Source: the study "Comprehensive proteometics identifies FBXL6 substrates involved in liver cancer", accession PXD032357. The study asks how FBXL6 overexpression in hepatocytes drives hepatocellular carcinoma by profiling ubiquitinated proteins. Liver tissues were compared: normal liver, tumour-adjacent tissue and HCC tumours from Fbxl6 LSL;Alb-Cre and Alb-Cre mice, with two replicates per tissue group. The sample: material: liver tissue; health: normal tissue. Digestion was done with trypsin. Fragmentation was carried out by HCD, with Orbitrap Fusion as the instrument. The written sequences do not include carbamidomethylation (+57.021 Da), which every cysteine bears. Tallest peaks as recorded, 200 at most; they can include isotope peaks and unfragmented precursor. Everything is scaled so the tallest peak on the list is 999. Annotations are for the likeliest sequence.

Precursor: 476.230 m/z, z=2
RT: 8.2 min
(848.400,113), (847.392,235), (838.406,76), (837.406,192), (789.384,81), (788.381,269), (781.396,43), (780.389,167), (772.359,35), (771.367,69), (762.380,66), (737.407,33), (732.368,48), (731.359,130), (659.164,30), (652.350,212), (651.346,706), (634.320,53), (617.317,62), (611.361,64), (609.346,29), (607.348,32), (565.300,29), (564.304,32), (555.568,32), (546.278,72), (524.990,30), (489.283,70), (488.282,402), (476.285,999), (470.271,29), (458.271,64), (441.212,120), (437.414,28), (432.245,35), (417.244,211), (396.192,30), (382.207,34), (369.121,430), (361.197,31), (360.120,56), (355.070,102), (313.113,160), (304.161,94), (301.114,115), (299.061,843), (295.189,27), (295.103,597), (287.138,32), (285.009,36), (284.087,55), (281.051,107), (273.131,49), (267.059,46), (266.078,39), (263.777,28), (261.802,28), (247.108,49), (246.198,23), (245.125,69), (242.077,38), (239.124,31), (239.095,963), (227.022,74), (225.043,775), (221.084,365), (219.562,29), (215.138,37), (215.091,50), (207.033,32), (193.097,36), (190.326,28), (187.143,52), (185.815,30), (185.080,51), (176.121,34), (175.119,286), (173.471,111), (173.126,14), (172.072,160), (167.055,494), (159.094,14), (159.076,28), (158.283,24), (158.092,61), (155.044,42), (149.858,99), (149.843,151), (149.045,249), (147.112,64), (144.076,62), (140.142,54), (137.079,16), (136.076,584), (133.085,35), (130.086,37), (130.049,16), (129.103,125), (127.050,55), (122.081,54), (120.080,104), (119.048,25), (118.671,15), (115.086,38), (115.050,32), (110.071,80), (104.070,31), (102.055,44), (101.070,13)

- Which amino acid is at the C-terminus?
  Arginine, written R.

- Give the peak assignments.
  102.06 imm. E, 136.08 imm. Y, 137.08 imm. Y isotope, 144.08 a2, 155.04 b2-NH3, 158.09 y1-NH3, 159.09 y1-NH3 isotope, 172.07 b2, 175.12 y1, 176.12 y1 isotope, 284.09 b3-NH3, 287.14 y2-NH3, 301.11 b3, 304.16 y2, 417.24 y3, 470.27 y4-H2O, 488.28 y4, 489.28 y4 isotope, 634.32 y5-NH3, 651.35 y5, 652.35 y5 isotope, 762.38 y6-H2O, 780.39 y6, 781.40 y6 isotope, 837.41 y7, 838.41 y7 isotope

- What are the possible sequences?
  {"NGEYALER": "99%"}